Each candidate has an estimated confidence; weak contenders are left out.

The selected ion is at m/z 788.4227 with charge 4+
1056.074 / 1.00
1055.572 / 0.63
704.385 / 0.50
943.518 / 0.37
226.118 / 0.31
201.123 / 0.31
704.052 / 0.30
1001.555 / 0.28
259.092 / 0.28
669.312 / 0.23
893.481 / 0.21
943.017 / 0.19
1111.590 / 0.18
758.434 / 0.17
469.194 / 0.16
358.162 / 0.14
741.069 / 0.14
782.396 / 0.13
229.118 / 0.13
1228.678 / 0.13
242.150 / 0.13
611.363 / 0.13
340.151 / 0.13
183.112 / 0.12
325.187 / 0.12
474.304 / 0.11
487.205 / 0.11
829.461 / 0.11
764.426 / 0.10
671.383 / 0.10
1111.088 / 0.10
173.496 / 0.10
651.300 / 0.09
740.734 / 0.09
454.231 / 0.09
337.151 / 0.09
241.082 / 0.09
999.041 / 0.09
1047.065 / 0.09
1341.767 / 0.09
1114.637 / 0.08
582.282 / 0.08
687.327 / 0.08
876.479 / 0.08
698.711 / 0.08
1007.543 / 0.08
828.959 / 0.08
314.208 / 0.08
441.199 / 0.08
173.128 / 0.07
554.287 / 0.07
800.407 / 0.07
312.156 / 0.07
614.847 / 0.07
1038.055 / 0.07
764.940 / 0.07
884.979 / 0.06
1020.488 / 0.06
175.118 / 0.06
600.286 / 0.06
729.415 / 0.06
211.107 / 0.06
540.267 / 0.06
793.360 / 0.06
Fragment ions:
175.118,y1+
201.123,a2+
211.107,b2-H2O+
226.118,internal QP
229.118,b2+
241.082,internal EE-H2O
242.150,internal LQ
259.092,internal EE
314.208,internal ISL
325.187,internal PQV
340.151,b3-H2O+
358.162,b3+
454.231,internal PQVE
469.194,b4-H2O+
474.304,y4+
487.205,b4+
582.282,b5-H2O+
600.286,b5+
611.363,y5+
614.847,y10++
669.312,b6-H2O+
671.383,y11++
687.327,b6+
704.052,y18+++
704.385,y18+++ isotope
758.434,y6+
782.396,b7-H2O+
800.407,b7+
828.959,y14++
829.461,y14++ isotope
884.979,y15-NH3++
893.481,y15++
943.017,y16++
943.518,y16++ isotope
1001.555,y8+
1047.065,y18-NH3++
1055.572,y18++
1056.074,y18++ isotope
1111.088,y19-NH3++
1111.590,y19-NH3++ isotope
1114.637,y9+
1228.678,y10+
1341.767,y11+
Shortlist:
#1 EVEEISLLQPQVEESVLNLGK(+58.01)FHSIVR [0.75]
#2 none of these [0.25]
Measured neutral mass: 3149.662 Da

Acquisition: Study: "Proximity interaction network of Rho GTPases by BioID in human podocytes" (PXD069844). Sample species: Homo sapiens. Sample conditions: material: immortalized podocytes, streptavidin pulldown. Enzyme: trypsin. The instrument in this experiment was Orbitrap Fusion.